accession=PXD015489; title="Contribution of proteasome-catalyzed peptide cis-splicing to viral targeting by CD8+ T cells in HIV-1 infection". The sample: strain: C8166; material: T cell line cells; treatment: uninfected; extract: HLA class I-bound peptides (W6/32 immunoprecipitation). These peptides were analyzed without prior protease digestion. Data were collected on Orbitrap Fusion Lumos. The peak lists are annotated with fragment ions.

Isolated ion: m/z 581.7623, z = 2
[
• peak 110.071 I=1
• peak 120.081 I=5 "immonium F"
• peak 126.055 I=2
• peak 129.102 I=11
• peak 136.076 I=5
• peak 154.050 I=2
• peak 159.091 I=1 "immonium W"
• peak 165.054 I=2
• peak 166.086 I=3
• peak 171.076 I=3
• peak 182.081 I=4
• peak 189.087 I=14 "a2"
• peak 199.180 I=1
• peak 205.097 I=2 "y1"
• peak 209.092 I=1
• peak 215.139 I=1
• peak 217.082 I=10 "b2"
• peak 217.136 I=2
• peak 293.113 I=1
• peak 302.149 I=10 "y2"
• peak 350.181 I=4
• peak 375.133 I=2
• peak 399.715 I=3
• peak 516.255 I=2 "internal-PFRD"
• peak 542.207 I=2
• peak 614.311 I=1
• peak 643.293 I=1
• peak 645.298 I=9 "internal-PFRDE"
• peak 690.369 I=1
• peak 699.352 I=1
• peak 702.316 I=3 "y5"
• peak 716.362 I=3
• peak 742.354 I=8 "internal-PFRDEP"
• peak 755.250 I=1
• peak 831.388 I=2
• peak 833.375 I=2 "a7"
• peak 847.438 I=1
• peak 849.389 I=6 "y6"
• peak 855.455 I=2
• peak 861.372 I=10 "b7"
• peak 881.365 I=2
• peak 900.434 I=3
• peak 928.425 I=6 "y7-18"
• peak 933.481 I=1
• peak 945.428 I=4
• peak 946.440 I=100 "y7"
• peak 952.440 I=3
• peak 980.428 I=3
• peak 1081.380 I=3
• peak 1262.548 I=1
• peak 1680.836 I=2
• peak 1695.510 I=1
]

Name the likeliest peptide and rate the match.
SEPFRDEPW
Conf.: almost certain

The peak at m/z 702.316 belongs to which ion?
The peak at m/z 702.316 is assigned to y5, which represents the last 5 residues (RDEPW), charge 1+.